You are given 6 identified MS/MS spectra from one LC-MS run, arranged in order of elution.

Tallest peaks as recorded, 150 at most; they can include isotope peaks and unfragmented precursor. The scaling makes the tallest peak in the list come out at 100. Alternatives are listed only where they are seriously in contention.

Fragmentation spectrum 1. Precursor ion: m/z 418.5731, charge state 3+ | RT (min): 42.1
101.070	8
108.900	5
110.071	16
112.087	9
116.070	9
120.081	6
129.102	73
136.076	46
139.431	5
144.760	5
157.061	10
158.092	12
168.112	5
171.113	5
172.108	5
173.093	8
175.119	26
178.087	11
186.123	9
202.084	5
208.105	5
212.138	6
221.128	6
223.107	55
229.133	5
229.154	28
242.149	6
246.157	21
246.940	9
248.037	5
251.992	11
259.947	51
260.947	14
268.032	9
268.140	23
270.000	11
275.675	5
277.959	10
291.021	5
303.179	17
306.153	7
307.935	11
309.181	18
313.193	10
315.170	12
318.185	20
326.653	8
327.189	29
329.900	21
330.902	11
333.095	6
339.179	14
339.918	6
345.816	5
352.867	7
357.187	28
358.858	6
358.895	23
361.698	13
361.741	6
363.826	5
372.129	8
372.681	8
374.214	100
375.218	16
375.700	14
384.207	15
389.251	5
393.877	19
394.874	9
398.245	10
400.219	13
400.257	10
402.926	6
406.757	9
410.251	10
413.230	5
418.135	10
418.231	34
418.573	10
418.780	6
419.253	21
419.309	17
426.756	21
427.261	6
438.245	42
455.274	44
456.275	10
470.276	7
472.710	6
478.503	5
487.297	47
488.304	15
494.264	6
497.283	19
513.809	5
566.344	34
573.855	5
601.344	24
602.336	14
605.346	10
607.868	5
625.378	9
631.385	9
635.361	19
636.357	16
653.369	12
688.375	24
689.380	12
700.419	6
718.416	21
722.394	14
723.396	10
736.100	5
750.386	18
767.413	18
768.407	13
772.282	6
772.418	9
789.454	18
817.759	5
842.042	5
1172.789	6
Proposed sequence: (-17.03)-QRLGKSNIQAR (confidence 0.99)
Mods: cyclisation to pyroglutamate on the N-terminus | Intensity explained: 36% | Bond coverage: 8 of 10 | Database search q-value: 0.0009 | Taxon: Homo sapiens
What each peak is: 175.119 (y1+ +R), 246.157 (y2+ +A), 374.214 (y3+ +Q), 487.297 (y4+ +I), 601.344 (y5+ +N), 688.375 (y6+ +S), 268.140 (b2+ +(-17.03)-QR), 438.245 (b4+ +LG), 566.344 (b5+ +K), 653.369 (b6+ +S), 327.189 (b6++), 767.413 (b7+ +N), 384.207 (b7++), 158.092 (y1-NH3+), 229.133 (y2-NH3+), 357.187 (y3-NH3+), 470.276 (y4-NH3+), 400.219 (y7-NH3++), 635.361 (b6-H2O+), 318.185 (b6-H2O++), 750.386 (b7-NH3+), 375.700 (b7-NH3++), 410.251 (a4+), 625.378 (a6+), 418.573 (prec+++), 101.070 (immonium Q), 112.087 (immonium R-NH3), 375.218 (y3+ isotope), 488.304 (y4+ isotope), 689.380 (y6+ isotope)
Probably mixed in: SYNTASNKTRL/3 at m/z 418.89, with 389.251 (y3+), 631.385 (y5+), 718.416 (y6+), 789.454 (y7+)

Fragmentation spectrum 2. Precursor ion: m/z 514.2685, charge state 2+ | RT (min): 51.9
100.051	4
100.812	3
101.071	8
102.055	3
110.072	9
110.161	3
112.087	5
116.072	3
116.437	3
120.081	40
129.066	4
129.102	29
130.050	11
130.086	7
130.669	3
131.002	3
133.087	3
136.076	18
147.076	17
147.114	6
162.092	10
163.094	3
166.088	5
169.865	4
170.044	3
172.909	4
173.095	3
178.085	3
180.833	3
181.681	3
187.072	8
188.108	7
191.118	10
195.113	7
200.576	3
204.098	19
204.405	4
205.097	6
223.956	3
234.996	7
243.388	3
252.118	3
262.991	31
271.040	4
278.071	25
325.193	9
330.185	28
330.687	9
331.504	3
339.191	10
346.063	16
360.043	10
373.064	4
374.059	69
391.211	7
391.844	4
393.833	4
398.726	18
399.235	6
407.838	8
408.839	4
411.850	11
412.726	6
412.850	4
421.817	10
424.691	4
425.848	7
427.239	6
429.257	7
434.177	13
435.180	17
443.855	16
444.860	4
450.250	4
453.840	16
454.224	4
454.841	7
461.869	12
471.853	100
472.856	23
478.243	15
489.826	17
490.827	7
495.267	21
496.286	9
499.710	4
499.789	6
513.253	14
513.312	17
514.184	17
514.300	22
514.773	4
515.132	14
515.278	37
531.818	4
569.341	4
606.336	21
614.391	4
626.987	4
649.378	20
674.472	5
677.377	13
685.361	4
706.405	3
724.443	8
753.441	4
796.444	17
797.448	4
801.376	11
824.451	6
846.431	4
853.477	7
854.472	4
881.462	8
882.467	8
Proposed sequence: RSFSKAFGQ (confidence 0.99)
Mods: none | Intensity explained: 24% | Bond coverage: 6 of 8 | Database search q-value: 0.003 | Taxon: Homo sapiens
What each peak is: 147.076 (y1+ +Q), 204.098 (y2+ +G), 391.211 (b3+ +RSF), 478.243 (b4+ +S), 606.336 (b5+ +K), 677.377 (b6+ +A), 339.191 (b6++), 824.451 (b7+ +F), 412.726 (b7++), 881.462 (b8+ +G), 129.066 (y1-H2O+), 130.050 (y1-NH3+), 187.072 (y2-NH3+), 330.185 (b6-H2O++), 450.250 (a4+), 649.378 (a6+), 796.444 (a7+), 101.071 (immonium Q), 112.087 (immonium R-NH3), 120.081 (immonium F), 330.687 (b6-H2O++ isotope), 797.448 (a7+ isotope), 882.467 (b8+ isotope)

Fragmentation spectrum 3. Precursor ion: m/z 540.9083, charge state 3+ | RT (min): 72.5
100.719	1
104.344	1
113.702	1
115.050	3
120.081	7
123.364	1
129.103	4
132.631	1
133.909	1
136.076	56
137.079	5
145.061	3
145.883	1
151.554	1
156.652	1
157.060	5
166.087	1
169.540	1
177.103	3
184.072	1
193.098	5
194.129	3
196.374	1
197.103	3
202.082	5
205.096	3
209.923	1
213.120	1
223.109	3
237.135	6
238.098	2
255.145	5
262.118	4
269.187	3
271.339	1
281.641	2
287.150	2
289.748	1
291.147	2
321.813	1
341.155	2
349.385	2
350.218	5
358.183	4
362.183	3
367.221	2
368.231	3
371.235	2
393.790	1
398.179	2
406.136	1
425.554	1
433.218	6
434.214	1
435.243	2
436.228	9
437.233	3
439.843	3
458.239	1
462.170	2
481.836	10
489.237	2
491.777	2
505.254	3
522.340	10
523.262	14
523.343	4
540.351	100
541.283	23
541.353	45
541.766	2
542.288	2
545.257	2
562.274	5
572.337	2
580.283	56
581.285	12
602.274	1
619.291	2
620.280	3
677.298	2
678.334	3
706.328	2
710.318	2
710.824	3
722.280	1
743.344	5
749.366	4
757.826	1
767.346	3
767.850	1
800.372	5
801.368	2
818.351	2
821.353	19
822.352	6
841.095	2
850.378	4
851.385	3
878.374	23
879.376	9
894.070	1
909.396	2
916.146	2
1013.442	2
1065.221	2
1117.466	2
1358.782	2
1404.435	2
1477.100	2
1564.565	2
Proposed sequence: SNFRGGSDGYGSGRGF (confidence 0.98)
Mods: none | Intensity explained: 46% | Bond coverage: 13 of 15 | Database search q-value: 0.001 | Taxon: Homo sapiens
What each peak is: 166.087 (y1+ +F), 223.109 (y2+ +G), 436.228 (y4+ +GR), 523.262 (y5+ +S), 580.283 (y6+ +G), 743.344 (y7+ +Y), 800.372 (y8+ +G), 710.318 (y14++), 767.346 (y15++ +N), 202.082 (b2+ +SN), 505.254 (b4+ +FR), 562.274 (b5+ +G), 281.641 (b5++), 619.291 (b6+ +G), 706.328 (b7+ +S), 821.353 (b8+ +D), 878.374 (b9+ +G), 205.096 (y2-H2O+), 362.183 (y3-NH3+), 184.072 (b2-H2O+), 602.274 (b6-NH3+), 678.334 (a7+), 850.378 (a9+), 115.050 (int GG), 145.061 (int GS), 262.118 (int NF), 358.183 (int RGGS), 120.081 (immonium F), 136.076 (immonium Y), 137.079 (immonium Y isotope), 437.233 (y4+ isotope), 581.285 (y6+ isotope), 767.850 (y15++ isotope), 801.368 (y8+ isotope), 822.352 (b8+ isotope), 851.385 (a9+ isotope), 879.376 (b9+ isotope)

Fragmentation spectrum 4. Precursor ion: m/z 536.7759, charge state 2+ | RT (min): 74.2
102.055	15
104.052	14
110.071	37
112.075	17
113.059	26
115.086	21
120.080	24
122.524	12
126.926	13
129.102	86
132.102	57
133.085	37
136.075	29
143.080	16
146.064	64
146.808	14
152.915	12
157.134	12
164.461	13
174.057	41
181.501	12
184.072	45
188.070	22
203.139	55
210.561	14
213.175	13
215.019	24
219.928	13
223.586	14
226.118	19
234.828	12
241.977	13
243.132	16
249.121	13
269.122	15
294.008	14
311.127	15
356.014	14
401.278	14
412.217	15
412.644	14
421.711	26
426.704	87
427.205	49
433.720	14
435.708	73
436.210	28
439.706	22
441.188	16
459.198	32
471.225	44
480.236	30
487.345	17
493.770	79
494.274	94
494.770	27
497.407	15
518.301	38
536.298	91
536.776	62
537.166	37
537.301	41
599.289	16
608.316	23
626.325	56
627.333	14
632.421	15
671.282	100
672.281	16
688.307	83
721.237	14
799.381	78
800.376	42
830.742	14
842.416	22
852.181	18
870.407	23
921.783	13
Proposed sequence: (+42.01)-MERPDKAAL (confidence 0.99)
Mods: acetylation on the N-terminus | Intensity explained: 37% | Bond coverage: 6 of 8 | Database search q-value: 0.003 | Taxon: Homo sapiens
What each peak is: 132.102 (y1+ +L), 203.139 (y2+ +A), 174.057 (b1+ +(+42.01)-M), 459.198 (b3+ +ER), 671.282 (b5+ +PD), 799.381 (b6+ +K), 870.407 (b7+ +A), 435.708 (b7++), 471.225 (b8++ +A), 441.188 (b3-H2O+), 426.704 (b7-H2O++), 146.064 (a1+), 842.416 (a7+), 536.776 (prec++), 412.217 (int PDKA), 102.055 (immonium E), 104.052 (immonium M), 427.205 (b7-H2O++ isotope), 436.210 (b7++ isotope), 672.281 (b5+ isotope)

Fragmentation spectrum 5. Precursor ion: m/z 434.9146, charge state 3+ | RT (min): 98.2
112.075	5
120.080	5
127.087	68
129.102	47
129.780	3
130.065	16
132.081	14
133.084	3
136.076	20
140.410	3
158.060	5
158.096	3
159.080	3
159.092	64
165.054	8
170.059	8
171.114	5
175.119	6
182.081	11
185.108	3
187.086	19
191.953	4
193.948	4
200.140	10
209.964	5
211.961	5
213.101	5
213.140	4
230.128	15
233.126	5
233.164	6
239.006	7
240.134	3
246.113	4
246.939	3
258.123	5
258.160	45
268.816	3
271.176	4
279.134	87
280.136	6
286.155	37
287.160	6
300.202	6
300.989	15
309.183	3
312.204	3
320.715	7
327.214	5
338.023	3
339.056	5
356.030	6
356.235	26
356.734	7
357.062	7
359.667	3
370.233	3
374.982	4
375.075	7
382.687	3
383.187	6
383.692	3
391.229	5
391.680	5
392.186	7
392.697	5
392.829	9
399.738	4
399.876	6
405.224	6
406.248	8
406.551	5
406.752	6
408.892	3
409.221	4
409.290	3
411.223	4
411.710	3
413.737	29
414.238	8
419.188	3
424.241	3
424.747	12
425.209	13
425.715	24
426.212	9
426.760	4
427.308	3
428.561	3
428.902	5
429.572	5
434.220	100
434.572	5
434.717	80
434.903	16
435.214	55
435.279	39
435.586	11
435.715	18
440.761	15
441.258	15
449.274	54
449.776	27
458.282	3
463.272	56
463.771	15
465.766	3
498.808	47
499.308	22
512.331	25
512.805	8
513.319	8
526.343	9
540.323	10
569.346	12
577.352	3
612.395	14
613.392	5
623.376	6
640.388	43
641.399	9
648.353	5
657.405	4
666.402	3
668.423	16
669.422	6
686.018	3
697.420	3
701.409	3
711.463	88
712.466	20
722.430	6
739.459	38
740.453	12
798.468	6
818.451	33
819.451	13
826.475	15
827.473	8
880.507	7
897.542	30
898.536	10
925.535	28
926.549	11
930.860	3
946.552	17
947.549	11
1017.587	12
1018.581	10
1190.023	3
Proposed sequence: VWAKGIRNVPY (confidence 0.99)
Mods: none | Intensity explained: 26% | Bond coverage: 7 of 10 | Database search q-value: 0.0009 | Taxon: Homo sapiens
What each peak is: 182.081 (y1+ +Y), 279.134 (y2+ +P), 818.451 (y7+), 946.552 (y8+ +K), 1017.587 (y9+ +A), 286.155 (b2+ +VW), 406.248 (b7++), 925.535 (b8+ +N), 463.272 (b8++), 512.805 (b9++ +V), 258.160 (a2+), 897.542 (a8+), 327.214 (int GIR), 441.258 (int GIRN), 136.076 (immonium Y), 159.092 (immonium W), 280.136 (y2+ isotope), 287.160 (b2+ isotope), 406.752 (b7++ isotope), 463.771 (b8++ isotope), 819.451 (y7+ isotope), 947.549 (y8+ isotope)

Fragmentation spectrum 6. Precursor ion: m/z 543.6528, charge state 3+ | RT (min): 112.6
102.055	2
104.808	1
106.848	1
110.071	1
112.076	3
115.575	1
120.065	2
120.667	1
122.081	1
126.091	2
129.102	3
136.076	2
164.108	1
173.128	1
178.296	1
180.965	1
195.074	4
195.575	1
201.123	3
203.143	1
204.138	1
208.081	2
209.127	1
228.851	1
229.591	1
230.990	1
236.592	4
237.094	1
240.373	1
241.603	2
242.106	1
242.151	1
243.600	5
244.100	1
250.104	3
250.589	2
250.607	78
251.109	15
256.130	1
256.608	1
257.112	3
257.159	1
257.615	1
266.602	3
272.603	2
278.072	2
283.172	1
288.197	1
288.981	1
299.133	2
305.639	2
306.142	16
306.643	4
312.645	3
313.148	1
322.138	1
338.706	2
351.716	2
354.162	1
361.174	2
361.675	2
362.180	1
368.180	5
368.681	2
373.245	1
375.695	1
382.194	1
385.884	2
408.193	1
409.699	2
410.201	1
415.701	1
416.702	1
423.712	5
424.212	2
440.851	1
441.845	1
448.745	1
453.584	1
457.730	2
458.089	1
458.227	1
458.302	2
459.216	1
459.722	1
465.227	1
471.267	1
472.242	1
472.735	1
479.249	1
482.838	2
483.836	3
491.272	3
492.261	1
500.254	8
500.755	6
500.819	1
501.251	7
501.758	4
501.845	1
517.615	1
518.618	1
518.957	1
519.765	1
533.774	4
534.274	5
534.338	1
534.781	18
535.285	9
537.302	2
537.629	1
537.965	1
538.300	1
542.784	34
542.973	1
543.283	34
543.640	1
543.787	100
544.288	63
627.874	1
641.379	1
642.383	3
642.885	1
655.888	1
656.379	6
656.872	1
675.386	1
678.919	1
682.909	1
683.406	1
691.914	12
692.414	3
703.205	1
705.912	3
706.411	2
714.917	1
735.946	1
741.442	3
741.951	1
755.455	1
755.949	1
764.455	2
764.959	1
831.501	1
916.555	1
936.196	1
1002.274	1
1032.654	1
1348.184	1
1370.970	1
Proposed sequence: TGNVSIRGRILSGVVT (confidence 0.90)
Mods: none | Intensity explained: 4% | Bond coverage: 9 of 15 | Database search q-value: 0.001 | Taxon: Homo sapiens
What each peak is: 120.065 (y1+ +T), 678.919 (y13++), 735.946 (y14++ +N), 764.455 (y15++ +G), 459.216 (b5+), 471.267 (b9++), 627.874 (b12++ +ILS), 656.379 (b13++ +G), 705.912 (b14++ +V), 755.455 (b15++ +V), 102.055 (y1-H2O+), 201.123 (y2-H2O+), 706.411 (b14++ isotope), 764.959 (y15++ isotope)

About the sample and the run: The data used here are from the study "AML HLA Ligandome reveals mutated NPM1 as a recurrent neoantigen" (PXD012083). The specimen is from Homo sapiens. Cell lysis, HLA class I capture with W6/32 or HLA-DR capture with L243 on Protein A Sepharose, acetic acid elution, MWCO filtration, C18 StageTip desalting; nanoLC-MS/MS on in-house C18 columns, Orbitrap Elite (patients) or Fusion Lumos (cell lines). Experimental condition: material: peripheral blood mononuclear cells; clinical group: acute myeloid leukemia; extract: HLA-bound peptides (immunoprecipitation). No protease step here; the peptides were measured undigested. Fragmentation method: HCD.